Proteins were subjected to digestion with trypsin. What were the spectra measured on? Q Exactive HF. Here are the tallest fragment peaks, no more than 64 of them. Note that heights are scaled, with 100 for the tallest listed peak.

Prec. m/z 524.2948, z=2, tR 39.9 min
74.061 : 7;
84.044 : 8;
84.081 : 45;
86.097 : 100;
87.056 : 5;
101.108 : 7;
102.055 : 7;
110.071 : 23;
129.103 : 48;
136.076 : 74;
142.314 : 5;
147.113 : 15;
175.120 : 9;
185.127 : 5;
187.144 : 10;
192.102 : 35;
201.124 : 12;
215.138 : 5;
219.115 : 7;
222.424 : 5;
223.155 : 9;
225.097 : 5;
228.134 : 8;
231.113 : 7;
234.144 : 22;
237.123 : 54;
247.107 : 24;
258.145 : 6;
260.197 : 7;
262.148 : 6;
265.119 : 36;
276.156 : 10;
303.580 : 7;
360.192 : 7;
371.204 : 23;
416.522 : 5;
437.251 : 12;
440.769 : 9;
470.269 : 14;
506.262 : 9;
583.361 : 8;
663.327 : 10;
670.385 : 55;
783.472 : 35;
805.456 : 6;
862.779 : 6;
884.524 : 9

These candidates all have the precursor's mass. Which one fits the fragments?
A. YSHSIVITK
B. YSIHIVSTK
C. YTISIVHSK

C (YTISIVHSK).

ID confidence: very high, 99%
Matched peaks:
mz,ion
74.061,T immonium
84.081,K-NH3 immonium
86.097,L/I immonium
101.108,K immonium
110.071,H immonium
129.103,y1-H2O
136.076,Y immonium
147.113,y1
187.144,int. TI-CO
201.124,int. IS
215.138,int. TI
225.097,int. HS
234.144,y2
237.123,a2
247.107,b2-H2O
265.119,b2
360.192,b3-H2O
371.204,y3
437.251,int. SIVH
470.269,y4
583.361,y5
670.385,y6
783.472,y7
884.524,y8